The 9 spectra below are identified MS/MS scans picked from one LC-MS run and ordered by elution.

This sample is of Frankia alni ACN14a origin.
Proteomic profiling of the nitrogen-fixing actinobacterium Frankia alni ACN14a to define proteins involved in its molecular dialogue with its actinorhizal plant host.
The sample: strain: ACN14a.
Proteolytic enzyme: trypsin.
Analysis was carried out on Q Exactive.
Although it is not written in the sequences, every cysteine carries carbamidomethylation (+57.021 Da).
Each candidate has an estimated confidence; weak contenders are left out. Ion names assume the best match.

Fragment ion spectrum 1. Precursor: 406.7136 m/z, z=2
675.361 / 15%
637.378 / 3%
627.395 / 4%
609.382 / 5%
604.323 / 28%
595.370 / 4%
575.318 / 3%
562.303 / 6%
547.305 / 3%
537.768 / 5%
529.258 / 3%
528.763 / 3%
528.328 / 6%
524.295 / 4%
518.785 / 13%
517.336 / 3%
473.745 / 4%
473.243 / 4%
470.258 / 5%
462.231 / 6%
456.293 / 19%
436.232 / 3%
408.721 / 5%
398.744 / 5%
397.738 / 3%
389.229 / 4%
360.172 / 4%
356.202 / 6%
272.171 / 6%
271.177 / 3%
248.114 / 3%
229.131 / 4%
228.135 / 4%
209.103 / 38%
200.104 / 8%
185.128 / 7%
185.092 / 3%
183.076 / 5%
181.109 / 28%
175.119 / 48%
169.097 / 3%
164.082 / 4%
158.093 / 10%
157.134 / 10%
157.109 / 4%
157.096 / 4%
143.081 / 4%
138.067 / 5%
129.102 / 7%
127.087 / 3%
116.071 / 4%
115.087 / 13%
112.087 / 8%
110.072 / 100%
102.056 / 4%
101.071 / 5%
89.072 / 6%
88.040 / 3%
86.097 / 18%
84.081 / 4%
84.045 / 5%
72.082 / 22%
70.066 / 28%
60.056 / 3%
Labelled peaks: 86.10 [imm(L/I)], 110.07 [imm(H)], 112.09 [imm(R-NH3)], 157.11 [y1-H2O], 158.09 [y1-NH3], 175.12 [y1], 181.11 [a2], 209.10 [b2], 228.14 [int(GGI)], 229.13 [y2-NH3], 248.11 [b3-H2O], 360.17 [y3-NH3], 436.23 [b5], 547.31 [y5], 604.32 [y6], 675.36 [y7]
Leading candidate: HAGGIMAR
Assignment confidence: 99%
PTMs: none | Elemental formula: C33H57N13O9S | Theoretical neutral mass: 811.4123 Da | Measured neutral mass: 811.413 Da
Probable co-eluting peptide: AQRPALR (2+), giving 200.10 [b2], 356.20 [b3], 456.29 [y4], 524.30 [b5], 637.38 [b6]

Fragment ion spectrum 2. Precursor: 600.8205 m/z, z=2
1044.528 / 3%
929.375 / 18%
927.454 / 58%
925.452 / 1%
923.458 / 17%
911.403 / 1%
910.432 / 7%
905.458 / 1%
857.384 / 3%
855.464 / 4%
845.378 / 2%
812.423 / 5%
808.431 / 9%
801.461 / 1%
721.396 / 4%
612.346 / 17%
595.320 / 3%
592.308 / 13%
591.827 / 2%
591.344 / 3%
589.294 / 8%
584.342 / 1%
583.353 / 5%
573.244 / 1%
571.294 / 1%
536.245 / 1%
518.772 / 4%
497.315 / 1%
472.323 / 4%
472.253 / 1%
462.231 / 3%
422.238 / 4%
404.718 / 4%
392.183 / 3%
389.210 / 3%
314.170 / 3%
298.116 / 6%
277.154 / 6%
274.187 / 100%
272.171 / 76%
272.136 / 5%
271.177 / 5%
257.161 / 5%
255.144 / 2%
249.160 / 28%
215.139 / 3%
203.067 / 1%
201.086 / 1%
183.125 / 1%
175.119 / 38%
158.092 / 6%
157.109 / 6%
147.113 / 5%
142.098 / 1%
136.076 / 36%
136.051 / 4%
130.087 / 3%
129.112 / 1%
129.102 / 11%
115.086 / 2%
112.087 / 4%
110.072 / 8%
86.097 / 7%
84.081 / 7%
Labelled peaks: 112.09 [imm(R-NH3)], 129.11 [a1], 157.11 [y1-H2O], 158.09 [y1-NH3], 175.12 [y1], 201.09 [int(AE)], 249.16 [b5 2+], 257.16 [y2-NH3], 274.19 [y2], 389.21 [y3], 497.32 [b5], 589.29 [y5], 592.31 [precursor-NH3 2+], 595.32 [b6-NH3], 612.35 [b6], 812.42 [b8], 857.38 [y8-NH3], 910.43 [b9-NH3], 927.45 [b9], 1044.53 [y10]
Leading candidate: RAVAVDAEDVR
Assignment confidence: 99%
PTMs: none | Elemental formula: C49H85N17O18 | Theoretical neutral mass: 1199.6258 Da | Measured neutral mass: 1199.626 Da
Probable co-eluting peptide: YLDSGGGKGFAK (2+), giving 147.11 [y1], 277.15 [b2], 392.18 [b3], 422.24 [y4], 721.40 [y8], 808.43 [y9], 923.46 [y10]

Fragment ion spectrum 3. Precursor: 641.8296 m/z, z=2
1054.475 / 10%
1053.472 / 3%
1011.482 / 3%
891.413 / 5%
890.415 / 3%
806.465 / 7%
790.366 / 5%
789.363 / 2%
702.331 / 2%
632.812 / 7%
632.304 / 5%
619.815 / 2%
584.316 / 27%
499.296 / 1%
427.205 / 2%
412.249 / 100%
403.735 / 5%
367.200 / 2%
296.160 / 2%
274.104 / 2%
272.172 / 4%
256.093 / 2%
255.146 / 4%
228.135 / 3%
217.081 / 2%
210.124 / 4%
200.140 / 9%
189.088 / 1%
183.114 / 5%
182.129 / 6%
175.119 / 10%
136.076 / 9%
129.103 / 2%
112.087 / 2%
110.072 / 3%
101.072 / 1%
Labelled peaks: 112.09 [imm(R-NH3)], 175.12 [y1], 189.09 [a2], 217.08 [b2], 255.15 [y2-NH3], 256.09 [b3-H2O], 272.17 [y2], 274.10 [b3], 403.74 [y7-NH3 2+], 412.25 [y7 2+], 499.30 [y4], 584.32 [y11 2+], 806.47 [y7-NH3], 1011.48 [b10]
Leading candidate: DTGADPARLNPR
Assignment confidence: 99%
PTMs: none | Elemental formula: C52H87N19O19 | Theoretical neutral mass: 1281.6426 Da | Measured neutral mass: 1281.645 Da
Probable co-eluting peptide: QVYTSFQHDR (2+), giving 228.14 [b2], 427.21 [y3], 702.33 [y5], 789.36 [y6], 890.42 [y7], 1053.47 [y8]

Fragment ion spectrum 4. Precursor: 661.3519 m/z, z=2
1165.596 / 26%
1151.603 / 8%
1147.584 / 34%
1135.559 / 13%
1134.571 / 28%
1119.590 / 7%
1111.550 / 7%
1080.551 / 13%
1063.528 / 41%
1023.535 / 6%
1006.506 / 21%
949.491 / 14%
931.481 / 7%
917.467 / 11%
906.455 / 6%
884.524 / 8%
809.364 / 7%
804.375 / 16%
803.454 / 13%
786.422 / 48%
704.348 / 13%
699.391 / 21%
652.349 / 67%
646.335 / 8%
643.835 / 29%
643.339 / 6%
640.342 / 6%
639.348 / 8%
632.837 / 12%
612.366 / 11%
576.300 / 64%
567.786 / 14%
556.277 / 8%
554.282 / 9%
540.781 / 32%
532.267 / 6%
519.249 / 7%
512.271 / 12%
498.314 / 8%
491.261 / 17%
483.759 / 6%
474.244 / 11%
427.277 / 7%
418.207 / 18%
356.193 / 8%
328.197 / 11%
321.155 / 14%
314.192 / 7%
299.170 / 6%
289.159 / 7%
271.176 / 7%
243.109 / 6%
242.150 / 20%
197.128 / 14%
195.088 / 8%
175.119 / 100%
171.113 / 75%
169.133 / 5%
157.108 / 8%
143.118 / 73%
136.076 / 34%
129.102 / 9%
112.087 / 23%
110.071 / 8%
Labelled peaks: 112.09 [imm(R-NH3)], 136.08 [imm(Y)], 143.12 [a2], 157.11 [y1-H2O], 171.11 [b2], 175.12 [y1], 242.15 [b3], 271.18 [a4], 299.17 [b4], 314.19 [y2-NH3], 328.20 [a5], 356.19 [b5], 427.28 [y3-NH3], 483.76 [y8 2+], 498.31 [y4-NH3], 512.27 [y9 2+], 532.27 [y10-NH3 2+], 540.78 [y10 2+], 567.79 [y11-NH3 2+], 576.30 [y11 2+], 632.84 [y12 2+], 652.35 [precursor-H2O 2+], 699.39 [y6-NH3], 786.42 [y7-NH3], 803.45 [y7], 949.49 [y8-NH3], 1006.51 [y9-NH3], 1023.54 [y9], 1063.53 [y10-NH3], 1080.55 [y10], 1119.59 [a12], 1134.57 [y11-NH3], 1147.58 [b12], 1151.60 [y11]
Leading candidate: GLAGGYSSNALRR
Assignment confidence: 99%
PTMs: none | Elemental formula: C55H92N20O18 | Theoretical neutral mass: 1320.6898 Da | Measured neutral mass: 1320.689 Da

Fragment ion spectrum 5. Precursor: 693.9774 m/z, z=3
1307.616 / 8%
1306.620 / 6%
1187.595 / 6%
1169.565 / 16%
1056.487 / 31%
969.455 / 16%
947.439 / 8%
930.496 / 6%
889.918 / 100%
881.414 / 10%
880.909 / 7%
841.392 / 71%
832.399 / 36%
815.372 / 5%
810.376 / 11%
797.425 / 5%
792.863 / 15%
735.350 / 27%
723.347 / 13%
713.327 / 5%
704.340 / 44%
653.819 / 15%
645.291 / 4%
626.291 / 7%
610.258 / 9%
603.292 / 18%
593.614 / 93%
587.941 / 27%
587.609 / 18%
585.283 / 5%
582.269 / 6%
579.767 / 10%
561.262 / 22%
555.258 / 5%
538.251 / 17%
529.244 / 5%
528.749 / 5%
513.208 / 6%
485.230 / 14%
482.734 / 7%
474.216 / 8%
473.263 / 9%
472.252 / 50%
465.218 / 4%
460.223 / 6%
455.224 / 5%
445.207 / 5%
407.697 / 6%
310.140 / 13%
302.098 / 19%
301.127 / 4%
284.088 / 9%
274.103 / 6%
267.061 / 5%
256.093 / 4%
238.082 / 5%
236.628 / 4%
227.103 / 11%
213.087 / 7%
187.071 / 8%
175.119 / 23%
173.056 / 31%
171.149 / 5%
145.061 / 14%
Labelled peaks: 145.06 [a2], 173.06 [b2], 175.12 [y1], 187.07 [int(GE)], 213.09 [int(PD)], 227.10 [int(EP)], 236.63 [y4 2+], 274.10 [a3], 284.09 [b3-H2O], 301.13 [int(YH)], 302.10 [b3], 310.14 [int(PPD)], 407.70 [y7-H2O 2+], 455.22 [y4-NH3], 472.25 [y4], 485.23 [y8 2+], 513.21 [int(PDYH)], 528.75 [y9 2+], 529.24 [int(DYHL)], 593.61 [y15 3+], 603.29 [y5], 610.26 [int(PPDYH)], 626.29 [int(PDYHL)], 653.82 [y11 2+], 704.34 [y6], 713.33 [int(PDYHLS)], 723.35 [int(PPDYHL)], 735.35 [y12 2+], 792.86 [y13 2+], 815.37 [y7-NH3], 832.40 [y7], 841.39 [y14 2+], 880.91 [y15-H2O 2+], 881.41 [y15-H2O 2+ 13C], 889.92 [y15 2+], 969.46 [y8], 1056.49 [y9], 1169.57 [y10], 1306.62 [y11], 1307.62 [y11 13C]
Leading candidate: DGEPPDYHLSHQTMPAER
Assignment confidence: 99%
PTMs: none | Elemental formula: C88H130N26O31S | Theoretical neutral mass: 2078.9116 Da | Measured neutral mass: 2078.910 Da

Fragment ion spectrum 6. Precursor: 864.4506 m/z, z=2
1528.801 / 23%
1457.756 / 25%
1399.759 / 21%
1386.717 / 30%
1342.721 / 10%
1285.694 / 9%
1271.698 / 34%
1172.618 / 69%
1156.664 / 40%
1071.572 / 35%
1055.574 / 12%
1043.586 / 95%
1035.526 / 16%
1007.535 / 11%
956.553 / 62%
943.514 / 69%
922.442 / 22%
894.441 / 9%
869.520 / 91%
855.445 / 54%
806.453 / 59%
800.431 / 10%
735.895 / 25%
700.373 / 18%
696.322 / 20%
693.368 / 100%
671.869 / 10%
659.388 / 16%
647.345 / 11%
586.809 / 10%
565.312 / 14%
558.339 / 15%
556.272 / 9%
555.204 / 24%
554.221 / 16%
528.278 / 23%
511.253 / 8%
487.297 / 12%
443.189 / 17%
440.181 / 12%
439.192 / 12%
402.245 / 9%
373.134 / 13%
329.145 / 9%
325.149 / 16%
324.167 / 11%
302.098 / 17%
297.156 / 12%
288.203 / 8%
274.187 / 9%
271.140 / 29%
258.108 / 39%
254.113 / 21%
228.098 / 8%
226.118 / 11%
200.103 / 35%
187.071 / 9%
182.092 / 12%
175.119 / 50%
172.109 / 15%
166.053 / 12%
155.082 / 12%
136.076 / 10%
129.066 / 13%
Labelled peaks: 172.11 [a2], 175.12 [y1], 182.09 [b2-H2O], 187.07 [int(AD)], 200.10 [b2], 254.11 [b3-NH3], 258.11 [int(AAD)], 271.14 [b3], 288.20 [y2], 302.10 [int(ADD)], 324.17 [b4-H2O], 325.15 [b4-NH3], 329.15 [int(AAAD)], 373.13 [int(AADD)], 439.19 [b5-H2O], 440.18 [b5-NH3], 487.30 [y4], 554.22 [b6-H2O], 555.20 [b6-NH3], 558.34 [y5], 659.39 [y6], 800.43 [y16 2+], 855.45 [precursor-H2O 2+], 869.52 [y8], 956.55 [y9], 1043.59 [y10], 1156.66 [y11], 1271.70 [y12], 1386.72 [y13], 1457.76 [y14], 1528.80 [y15]
Leading candidate: QAAADDLSSPLTAAQLR
Assignment confidence: 99%
PTMs: none | Elemental formula: C72H122N22O27 | Theoretical neutral mass: 1726.8850 Da | Measured neutral mass: 1726.887 Da

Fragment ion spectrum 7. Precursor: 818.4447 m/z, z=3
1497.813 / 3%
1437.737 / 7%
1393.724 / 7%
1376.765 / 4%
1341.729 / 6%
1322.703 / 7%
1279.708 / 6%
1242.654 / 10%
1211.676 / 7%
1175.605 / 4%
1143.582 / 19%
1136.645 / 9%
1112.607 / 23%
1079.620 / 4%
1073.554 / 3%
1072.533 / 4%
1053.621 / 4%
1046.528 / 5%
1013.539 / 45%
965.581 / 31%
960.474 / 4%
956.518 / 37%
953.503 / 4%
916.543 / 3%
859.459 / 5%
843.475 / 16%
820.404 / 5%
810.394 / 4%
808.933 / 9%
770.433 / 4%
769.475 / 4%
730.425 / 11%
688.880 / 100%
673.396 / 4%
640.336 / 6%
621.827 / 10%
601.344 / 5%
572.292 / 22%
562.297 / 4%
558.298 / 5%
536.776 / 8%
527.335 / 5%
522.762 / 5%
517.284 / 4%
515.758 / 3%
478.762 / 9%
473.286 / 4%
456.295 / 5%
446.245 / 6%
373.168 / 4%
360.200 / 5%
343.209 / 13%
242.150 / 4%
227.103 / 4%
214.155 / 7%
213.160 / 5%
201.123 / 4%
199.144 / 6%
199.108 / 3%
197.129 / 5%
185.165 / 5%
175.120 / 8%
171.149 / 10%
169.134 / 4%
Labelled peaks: 175.12 [y1], 242.15 [int(LGA)], 360.20 [y4], 473.29 [y5], 478.76 [y10 2+], 536.78 [b11 2+], 572.29 [b12 2+], 621.83 [b13 2+], 673.40 [y7], 730.43 [y8], 859.46 [y9], 956.52 [y10], 1013.54 [y11], 1072.53 [b11], 1112.61 [y12], 1143.58 [b12], 1211.68 [y13], 1242.65 [b13], 1341.73 [b14], 1497.81 [b16]
Leading candidate: LAPEHGDVPVGAVVVGPEGTVLGAGR
Assignment confidence: 90%
PTMs: none | Elemental formula: C108H177N31O34 | Theoretical neutral mass: 2452.3074 Da | Measured neutral mass: 2452.312 Da

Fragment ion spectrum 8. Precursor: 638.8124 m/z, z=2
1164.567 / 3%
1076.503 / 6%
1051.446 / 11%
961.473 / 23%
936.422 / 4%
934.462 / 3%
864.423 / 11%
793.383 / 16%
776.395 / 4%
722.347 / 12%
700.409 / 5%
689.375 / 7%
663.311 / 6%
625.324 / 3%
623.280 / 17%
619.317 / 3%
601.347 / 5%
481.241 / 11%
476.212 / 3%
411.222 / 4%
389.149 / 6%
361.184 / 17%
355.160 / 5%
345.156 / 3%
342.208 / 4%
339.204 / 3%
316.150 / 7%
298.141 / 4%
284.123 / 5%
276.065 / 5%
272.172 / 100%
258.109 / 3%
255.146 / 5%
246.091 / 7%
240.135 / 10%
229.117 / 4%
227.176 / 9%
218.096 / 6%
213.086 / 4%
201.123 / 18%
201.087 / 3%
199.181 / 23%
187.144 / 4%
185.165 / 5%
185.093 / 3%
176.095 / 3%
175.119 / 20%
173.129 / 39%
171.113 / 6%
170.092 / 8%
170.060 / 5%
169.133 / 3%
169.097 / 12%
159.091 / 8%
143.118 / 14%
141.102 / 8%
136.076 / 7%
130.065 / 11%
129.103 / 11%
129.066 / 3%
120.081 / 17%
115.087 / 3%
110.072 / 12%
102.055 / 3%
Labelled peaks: 102.06 [imm(E)], 120.08 [imm(F)], 173.13 [a2], 175.12 [y1], 201.12 [b2], 240.14 [int(PAA)], 284.12 [int(DPA)], 298.14 [b3-H2O], 316.15 [b3], 339.20 [int(PAAV)], 355.16 [int(DPAA)], 361.18 [y3], 476.21 [y4], 481.24 [y9 2+], 623.28 [y5], 722.35 [y6], 793.38 [y7], 864.42 [y8], 961.47 [y9], 1076.50 [y10]
Leading candidate: SLDPAAVFDGER
Assignment confidence: 99%
PTMs: none | Elemental formula: C55H85N15O20 | Theoretical neutral mass: 1275.6095 Da | Measured neutral mass: 1275.610 Da

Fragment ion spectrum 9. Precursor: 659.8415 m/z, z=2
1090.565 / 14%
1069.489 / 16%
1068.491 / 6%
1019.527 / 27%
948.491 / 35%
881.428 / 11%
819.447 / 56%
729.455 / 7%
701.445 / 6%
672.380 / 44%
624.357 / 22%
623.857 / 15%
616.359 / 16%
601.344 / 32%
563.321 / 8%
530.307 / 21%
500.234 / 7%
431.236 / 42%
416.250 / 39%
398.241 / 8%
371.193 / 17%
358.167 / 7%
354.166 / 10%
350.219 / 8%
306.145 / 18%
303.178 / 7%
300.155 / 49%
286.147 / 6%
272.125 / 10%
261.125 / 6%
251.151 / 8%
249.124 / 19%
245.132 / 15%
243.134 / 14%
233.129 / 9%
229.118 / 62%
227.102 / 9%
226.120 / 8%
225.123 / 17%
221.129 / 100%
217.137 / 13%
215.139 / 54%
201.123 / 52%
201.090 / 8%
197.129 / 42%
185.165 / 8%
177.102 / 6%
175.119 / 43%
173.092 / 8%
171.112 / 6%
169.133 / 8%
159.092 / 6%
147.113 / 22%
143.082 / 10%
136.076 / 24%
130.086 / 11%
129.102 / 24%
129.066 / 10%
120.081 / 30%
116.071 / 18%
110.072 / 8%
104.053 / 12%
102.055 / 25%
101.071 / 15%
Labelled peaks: 101.07 [imm(Q)], 102.06 [imm(E)], 120.08 [imm(F)], 129.07 [int(GA)], 143.08 [int(AA)], 171.11 [int(AV)], 175.12 [y1], 201.12 [a2], 229.12 [b2], 272.13 [int(AAE)], 300.16 [b3], 303.18 [y2], 371.19 [b4], 431.24 [y4], 500.23 [b5], 530.31 [y5], 601.34 [y6], 672.38 [y7], 819.45 [y8], 948.49 [y9], 1019.53 [y10], 1090.57 [y11]
Leading candidate: DLAAEFAAVGAQR
Assignment confidence: 99%
PTMs: none | Elemental formula: C57H91N17O19 | Theoretical neutral mass: 1317.6677 Da | Measured neutral mass: 1317.668 Da
Probable co-eluting peptide: TFGMDAMFPTAK (2+), giving 147.11 [y1], 249.12 [b2], 306.15 [b3], 416.25 [y4], 563.32 [y5], 1068.49 [y10]